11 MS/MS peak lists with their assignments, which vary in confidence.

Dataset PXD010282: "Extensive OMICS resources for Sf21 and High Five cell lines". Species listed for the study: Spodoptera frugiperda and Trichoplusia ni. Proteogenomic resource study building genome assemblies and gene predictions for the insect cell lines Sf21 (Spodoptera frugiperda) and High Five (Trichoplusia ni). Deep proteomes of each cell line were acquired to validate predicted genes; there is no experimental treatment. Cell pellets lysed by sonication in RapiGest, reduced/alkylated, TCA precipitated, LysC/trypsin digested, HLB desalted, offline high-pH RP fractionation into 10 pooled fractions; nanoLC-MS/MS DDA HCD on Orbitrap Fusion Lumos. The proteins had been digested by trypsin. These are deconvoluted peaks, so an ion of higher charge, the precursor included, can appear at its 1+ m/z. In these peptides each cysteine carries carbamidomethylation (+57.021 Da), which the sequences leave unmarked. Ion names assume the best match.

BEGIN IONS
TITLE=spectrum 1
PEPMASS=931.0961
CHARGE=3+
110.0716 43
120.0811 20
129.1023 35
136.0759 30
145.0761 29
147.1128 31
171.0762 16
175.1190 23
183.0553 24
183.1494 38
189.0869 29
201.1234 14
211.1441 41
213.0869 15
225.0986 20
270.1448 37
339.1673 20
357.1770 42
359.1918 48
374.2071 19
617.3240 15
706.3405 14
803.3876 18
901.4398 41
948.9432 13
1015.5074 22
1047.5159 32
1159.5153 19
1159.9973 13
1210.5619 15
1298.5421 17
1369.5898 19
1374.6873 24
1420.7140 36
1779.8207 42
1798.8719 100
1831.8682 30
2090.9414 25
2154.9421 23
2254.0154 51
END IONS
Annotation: 129.10: y1-H2O+, 136.08: Imm-Y, 147.11: y1+, 171.08: b2-H2O+, 189.09: b2+, 270.14: b3-H2O+, 357.18: b4-H2O+, 359.19: y3+, 706.34: y6+, 1831.87: y17-CH4SO+
Plausible peptides:
#1 STVSVYSGNSNSSSDRDILDLSM[Oxidation]PDK as its M+1 isotope (very weak)
#2 STVSVYSGNSN[Deamidated]SSSDRDILDLSM[Oxidation]PDK (very weak)
#3 STVSVYSGN[Deamidated]SNSSSDRDILDLSM[Oxidation]PDK (very weak)
Deamidation and a 13C precursor both add about 1 Da.

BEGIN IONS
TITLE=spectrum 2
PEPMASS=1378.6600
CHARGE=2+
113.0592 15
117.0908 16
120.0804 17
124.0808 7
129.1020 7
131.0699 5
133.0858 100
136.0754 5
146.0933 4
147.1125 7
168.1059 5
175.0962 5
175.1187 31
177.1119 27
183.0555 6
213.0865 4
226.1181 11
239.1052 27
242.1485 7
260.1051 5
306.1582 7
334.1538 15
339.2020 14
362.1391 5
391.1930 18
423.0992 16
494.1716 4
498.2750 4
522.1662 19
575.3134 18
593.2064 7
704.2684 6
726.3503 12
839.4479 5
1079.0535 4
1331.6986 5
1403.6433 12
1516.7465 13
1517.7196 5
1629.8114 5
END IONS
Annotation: 120.08: Imm-F, 175.12: y1+, 306.16: a2+, 334.15: b2+, 391.19: y3+, 575.31: y5+, 1403.64: y12+, 1629.81: y14+
Plausible peptides:
#1 WFVADSFTTALLNNDQEEVAISER as its M+1 isotope (strong)
Mods: none
Molecular formula: C122H183N31O42
Monoisotopic mass: 2754.3137 Da

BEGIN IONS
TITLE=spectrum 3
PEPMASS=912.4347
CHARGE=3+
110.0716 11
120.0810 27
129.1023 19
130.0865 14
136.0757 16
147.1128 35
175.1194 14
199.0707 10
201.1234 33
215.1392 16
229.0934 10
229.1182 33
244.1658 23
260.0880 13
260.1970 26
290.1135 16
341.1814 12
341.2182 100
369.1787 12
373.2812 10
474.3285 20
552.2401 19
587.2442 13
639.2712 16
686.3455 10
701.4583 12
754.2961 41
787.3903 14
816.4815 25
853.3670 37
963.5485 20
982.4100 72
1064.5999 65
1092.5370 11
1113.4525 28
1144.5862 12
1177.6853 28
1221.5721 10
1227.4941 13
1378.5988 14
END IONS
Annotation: 110.07: Imm-H, 120.08: Imm-F, 129.10: y1-H2O+, 130.09: y1-NH3+, 147.11: y1+, 201.12: a2+, 215.14: int. IT, 229.09: int. NN, 229.12: b2+, 260.20: y2+, 373.28: y3+, 474.33: y4+, 552.24: b5+, 639.27: b6+, 701.46: y6+, 754.30: b7+, 816.48: y7+, 853.37: b8+, 963.55: y8+, 982.41: b9+, 1064.60: y9+, 1113.45: b10+, 1177.69: y10+, 1227.49: b11+
Plausible peptides:
#1 VEDHASDVEMNNSEITFDNLTILK as its M+1 isotope (very strong)
Mods: none
Molecular formula: C116H184N30O44S
Monoisotopic mass: 2733.2803 Da

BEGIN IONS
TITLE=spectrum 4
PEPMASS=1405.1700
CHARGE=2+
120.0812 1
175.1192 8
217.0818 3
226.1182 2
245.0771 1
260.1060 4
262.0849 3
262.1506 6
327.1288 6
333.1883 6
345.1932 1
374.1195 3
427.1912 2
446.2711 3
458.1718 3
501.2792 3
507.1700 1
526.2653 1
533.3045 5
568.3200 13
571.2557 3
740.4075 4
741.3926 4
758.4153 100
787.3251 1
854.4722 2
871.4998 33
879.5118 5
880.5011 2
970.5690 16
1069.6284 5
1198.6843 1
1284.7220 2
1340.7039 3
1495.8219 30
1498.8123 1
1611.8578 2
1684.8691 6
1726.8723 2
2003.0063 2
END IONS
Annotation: 120.08: Imm-F, 175.12: y1+, 217.08: int. SE, 226.12: int. PQ, 245.08: int. ED, 260.11: b3+, 262.15: y2+, 327.13: int. DPN, 333.19: y3+, 427.19: int. PNSQ, 446.27: y4+, 507.17: int. FEDD, 526.27: int. PNSQV, 533.30: y5+, 571.26: b6-H2O+, 740.41: y7-H2O+, 741.39: y7-NH3+, 758.42: y7+, 787.33: b8-H2O+, 854.47: y8-NH3+, 871.50: y8+, 970.57: y9+, 1069.63: y10+, 1284.72: y12+, 1495.82: y14+
Plausible peptides:
#1 AGMLSESEFEDDPNSQVVLPQSLASR as its M+3 isotope (strong)
Mods: none
Molecular formula: C118H188N32O45S
Monoisotopic mass: 2805.3127 Da

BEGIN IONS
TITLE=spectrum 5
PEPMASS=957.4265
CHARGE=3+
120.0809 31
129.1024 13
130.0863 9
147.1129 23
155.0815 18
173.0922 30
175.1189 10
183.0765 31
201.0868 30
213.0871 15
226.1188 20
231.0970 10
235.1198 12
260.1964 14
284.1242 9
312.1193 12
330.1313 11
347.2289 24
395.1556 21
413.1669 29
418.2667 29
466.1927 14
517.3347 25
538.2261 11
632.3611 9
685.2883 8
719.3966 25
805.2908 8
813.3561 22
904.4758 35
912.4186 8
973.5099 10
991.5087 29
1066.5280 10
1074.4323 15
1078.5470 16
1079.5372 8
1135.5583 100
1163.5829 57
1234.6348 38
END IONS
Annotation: 120.08: Imm-F, 129.10: y1-H2O+, 130.09: y1-NH3+, 147.11: y1+, 173.09: a2+, 183.08: b2-H2O+, 201.09: b2+, 213.09: int. ET-H2O, 231.10: int. ET, 235.12: int. PH, 260.20: y2+, 312.12: b3-H2O+, 330.13: b3+, 347.23: y3+, 413.17: b4-H2O+, 418.27: y4+, 517.33: y5+, 538.23: int. PHTSD, 632.36: y6+, 719.40: y7+, 805.29: b7-H2O+, 904.48: y9+, 991.51: y10+, 1078.55: y11+, 1135.56: y12+, 1234.63: y13+
Plausible peptides:
#1 EAETMNM[Oxidation]PHTSDFQVGSSGQSDVASLK as its M+1 isotope (moderate)
#2 EAETM[Oxidation]NMPHTSDFQVGSSGQSDVASLK as its M+1 isotope (very weak)
Too few site-determining ions to place the modification firmly.

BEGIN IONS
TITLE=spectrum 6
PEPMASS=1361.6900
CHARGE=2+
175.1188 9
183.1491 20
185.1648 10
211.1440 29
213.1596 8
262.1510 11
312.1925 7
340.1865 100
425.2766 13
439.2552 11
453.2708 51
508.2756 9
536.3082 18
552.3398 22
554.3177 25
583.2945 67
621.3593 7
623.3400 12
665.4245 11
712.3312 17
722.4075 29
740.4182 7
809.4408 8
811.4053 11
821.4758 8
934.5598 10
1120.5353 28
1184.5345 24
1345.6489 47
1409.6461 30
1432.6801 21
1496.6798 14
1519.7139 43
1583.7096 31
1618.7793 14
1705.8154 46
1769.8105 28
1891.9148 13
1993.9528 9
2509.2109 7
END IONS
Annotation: 175.12: y1+, 185.16: a2+, 213.16: b2+, 262.15: y2+, 340.19: int. PLE, 453.27: int. IPLE, 552.34: b5+, 554.32: int. PLEIT, 583.29: y5+, 665.42: b6+, 712.33: y6+, 811.41: y7+, 934.56: b9-H2O+, 1120.54: y10-CH4SO+, 1184.53: y10+, 1345.65: y12-CH4SO+, 1409.65: y12+, 1432.68: y13-CH4SO+, 1496.68: y13+, 1519.71: y14-CH4SO+, 1583.71: y14+, 1618.78: y15-CH4SO+, 1705.82: y16-CH4SO+, 1769.81: y16+, 1891.91: y18-CH4SO+, 2509.21: y23+
Plausible peptides:
#1 VIPLEITSVSVSSPQPM[Oxidation]EVEPSHSR as its M+1 isotope (very strong)
Mods: oxidation on M17
Molecular formula: C117H193N31O41S
Monoisotopic mass: 2720.3691 Da

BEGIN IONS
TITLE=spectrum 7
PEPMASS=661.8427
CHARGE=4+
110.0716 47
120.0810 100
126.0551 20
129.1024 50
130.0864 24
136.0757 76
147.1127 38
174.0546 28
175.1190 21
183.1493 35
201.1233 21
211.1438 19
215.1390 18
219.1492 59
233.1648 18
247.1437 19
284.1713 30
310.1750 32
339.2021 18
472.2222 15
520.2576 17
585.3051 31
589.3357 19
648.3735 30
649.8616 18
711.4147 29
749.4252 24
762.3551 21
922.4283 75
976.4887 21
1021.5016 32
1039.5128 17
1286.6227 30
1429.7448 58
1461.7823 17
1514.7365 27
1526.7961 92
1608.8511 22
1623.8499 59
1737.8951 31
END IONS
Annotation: 110.07: Imm-H, 120.08: Imm-F, 129.10: y1-H2O+, 130.09: y1-NH3+, 136.08: Imm-Y, 147.11: y1+, 183.15: int. PL-CO, 201.12: int. SL, 211.14: int. PL, 215.14: int. IT, 310.18: y2+, 339.20: int. PLQ, 589.34: b5+, 648.37: y5+, 749.43: y6+, 922.43: b7+, 1021.50: b8+, 1429.74: y12+, 1526.80: y13+, 1623.85: y14+
Plausible peptides:
#1 KPSLYW[Dioxidation]DVPPPGFEHITPLQYK (weak)

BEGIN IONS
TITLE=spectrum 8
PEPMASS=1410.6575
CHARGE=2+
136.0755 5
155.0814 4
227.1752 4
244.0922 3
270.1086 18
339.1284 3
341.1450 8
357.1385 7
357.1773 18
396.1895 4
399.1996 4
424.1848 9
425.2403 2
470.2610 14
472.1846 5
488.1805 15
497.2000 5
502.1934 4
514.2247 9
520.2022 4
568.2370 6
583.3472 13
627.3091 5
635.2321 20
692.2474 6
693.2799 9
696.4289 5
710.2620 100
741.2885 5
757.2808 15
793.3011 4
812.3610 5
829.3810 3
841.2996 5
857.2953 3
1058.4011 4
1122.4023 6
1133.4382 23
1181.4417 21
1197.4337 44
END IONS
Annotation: 136.08: Imm-Y, 155.08: int. PG, 227.18: int. IL, 244.09: int. DQ, 270.11: int. PGD, 341.15: int. PGGE, 357.14: int. PGDS, 357.18: b3+, 399.20: int. GNNI, 470.26: b4+, 488.18: int. PGGEM[Oxidation], 520.20: int. PGDSY, 583.35: b5+, 635.23: int. PGDSYD, 692.25: y7-H2O+, 696.43: b6+, 710.26: y7+, 793.30: y8-CH4SO+, 857.30: y8+, 1133.44: y12-CH4SO+, 1197.43: y12+
Plausible peptides:
#1 LDQILLN[Deamidated]GNNIAMLVPGGEM[Oxidation]PGDSYDG (moderate)
#2 LDQILLNGN[Deamidated]NIAMLVPGGEM[Oxidation]PGDSYDG (very weak)
#3 LDQILLNGNN[Deamidated]IAMLVPGGEM[Oxidation]PGDSYDG (very weak)

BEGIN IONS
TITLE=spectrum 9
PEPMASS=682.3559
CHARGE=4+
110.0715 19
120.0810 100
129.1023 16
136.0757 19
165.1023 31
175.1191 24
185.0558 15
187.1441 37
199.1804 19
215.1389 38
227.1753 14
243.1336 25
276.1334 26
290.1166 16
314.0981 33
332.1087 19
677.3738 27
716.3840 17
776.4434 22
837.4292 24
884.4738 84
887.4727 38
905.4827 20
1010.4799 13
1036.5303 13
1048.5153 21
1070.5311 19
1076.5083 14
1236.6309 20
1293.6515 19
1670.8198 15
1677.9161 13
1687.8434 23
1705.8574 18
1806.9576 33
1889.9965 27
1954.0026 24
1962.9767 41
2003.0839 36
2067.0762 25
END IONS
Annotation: 110.07: Imm-H, 136.08: Imm-Y, 175.12: y1+, 185.06: b2-H2O+, 314.10: b3-H2O+, 332.11: b3+, 716.38: y6+, 884.47: y8+, 1677.92: y15+, 1806.96: y16+, 1890.00: y17-CH4SO+, 1954.00: y17+, 2003.08: y18-CH4SO+, 2067.08: y18+
Plausible peptides:
#1 DSELTILM[Oxidation]EQVRPEALPAYAHGLR as its M+1 isotope (strong)
Mods: oxidation on M8
Molecular formula: C119H193N33O38S
Monoisotopic mass: 2724.3905 Da

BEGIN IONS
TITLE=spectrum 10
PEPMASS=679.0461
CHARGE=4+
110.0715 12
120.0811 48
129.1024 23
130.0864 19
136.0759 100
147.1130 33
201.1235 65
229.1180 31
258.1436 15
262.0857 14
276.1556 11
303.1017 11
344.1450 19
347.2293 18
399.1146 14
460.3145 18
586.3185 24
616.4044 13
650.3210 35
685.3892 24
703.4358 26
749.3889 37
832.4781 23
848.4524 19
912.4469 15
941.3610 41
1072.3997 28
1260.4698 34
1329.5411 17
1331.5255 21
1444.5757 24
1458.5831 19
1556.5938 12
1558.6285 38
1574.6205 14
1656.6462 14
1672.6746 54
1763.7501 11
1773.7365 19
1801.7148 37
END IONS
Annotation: 120.08: Imm-F, 129.10: y1-H2O+, 130.09: y1-NH3+, 136.08: Imm-Y, 147.11: y1+, 201.12: a2+, 229.12: b2+, 258.14: y2-H2O+, 262.09: int. NM[Oxidation], 276.16: y2+, 344.15: b3+, 586.32: y5-CH4SO+, 650.32: y5+, 685.39: y6-CH4SO+, 749.39: y6+, 848.45: y7-CH4SO+, 912.45: y7+, 1260.47: b11+, 1331.53: b12+, 1444.58: b13+, 1558.63: b14+, 1672.67: b15+, 1773.74: a16+, 1801.71: b16+
Plausible peptides:
#1 VEDLGPEFGYDALNNEYVNM[Oxidation]IEK with a calcium ion in place of two protons (+37.947 Da) (unlocalised) (strong)

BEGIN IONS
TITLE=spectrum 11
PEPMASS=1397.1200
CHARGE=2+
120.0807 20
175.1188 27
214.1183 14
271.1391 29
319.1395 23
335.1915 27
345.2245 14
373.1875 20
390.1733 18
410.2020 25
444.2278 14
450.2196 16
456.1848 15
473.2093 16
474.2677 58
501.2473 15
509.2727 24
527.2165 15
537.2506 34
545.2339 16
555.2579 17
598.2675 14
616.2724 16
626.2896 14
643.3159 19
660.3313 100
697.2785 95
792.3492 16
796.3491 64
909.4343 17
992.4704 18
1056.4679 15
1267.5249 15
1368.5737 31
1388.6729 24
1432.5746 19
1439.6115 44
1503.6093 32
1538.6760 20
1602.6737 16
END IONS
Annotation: 120.08: Imm-F, 214.12: b2+, 271.14: b3+, 319.14: int. NGF, 335.19: y3+, 373.19: int. IVC, 390.17: int. NGFA, 450.22: y4+, 501.25: int. CQLV, 537.25: y5+, 643.32: b7-H2O+, 697.28: y6+, 796.35: y7+, 909.43: y8+, 992.47: y9-CH4SO+, 1056.47: y9+, 1267.52: y11-CH4SO+, 1368.57: y12-CH4SO+, 1432.57: y12+, 1439.61: y13-CH4SO+, 1503.61: y13+, 1538.68: y14-CH4SO+, 1602.67: y14+
Plausible peptides:
#1 VNGFATAAGCQLVATCDM[Oxidation]IVCSDTSK as its M+1 isotope (strong)
Mods: oxidation on M18
Molecular formula: C113H186N32O42S4
Monoisotopic mass: 2791.2285 Da